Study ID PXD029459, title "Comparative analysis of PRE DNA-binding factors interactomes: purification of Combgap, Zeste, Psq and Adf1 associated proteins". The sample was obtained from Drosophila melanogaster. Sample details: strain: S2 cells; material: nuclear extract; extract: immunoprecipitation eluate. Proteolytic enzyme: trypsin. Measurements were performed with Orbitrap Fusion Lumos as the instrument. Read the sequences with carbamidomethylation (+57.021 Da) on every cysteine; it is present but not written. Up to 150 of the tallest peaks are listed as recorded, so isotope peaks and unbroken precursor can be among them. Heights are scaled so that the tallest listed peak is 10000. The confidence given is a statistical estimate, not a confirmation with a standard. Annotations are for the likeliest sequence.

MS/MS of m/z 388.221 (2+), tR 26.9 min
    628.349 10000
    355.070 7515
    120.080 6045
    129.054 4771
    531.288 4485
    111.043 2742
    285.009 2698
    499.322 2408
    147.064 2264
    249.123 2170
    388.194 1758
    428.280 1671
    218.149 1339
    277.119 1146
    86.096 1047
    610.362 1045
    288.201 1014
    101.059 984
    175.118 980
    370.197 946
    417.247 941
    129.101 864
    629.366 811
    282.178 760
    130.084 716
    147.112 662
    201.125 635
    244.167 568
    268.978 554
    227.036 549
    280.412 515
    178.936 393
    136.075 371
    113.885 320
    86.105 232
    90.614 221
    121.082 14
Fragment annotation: 147.112 = y1, 218.149 = y2, 428.280 = y4, 499.322 = y5, 277.119 = b2, 129.101 = y1-H2O, 130.084 = y1-NH3, 201.125 = y2-NH3, 610.362 = y6-H2O, 249.123 = a2, 282.178 = int(APL), 86.096 = immonium L/I, 120.080 = immonium F, 121.082 = immonium F 13C
Peptide candidates: {"FEAPLAK": 0.90}
PTMs: none | Monoisotopic mass: 774.4276 Da | Intensity explained: 31% | Stretches of unproven order: F1-E2, P4-L5